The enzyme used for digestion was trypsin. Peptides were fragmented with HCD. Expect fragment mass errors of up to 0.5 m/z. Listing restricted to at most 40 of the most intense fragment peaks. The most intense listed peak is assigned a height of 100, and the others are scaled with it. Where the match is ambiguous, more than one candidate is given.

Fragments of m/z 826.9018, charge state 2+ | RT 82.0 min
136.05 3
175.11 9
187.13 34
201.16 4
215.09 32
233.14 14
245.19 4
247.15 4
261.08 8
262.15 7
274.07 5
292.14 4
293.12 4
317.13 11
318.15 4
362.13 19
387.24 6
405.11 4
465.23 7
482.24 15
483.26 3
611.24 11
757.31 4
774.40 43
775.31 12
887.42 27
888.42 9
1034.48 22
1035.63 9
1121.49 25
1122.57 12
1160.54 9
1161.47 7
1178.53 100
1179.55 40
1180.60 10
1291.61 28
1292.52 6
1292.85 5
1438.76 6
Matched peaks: none made
First choice: unknown
Observed mass: 1651.789 Da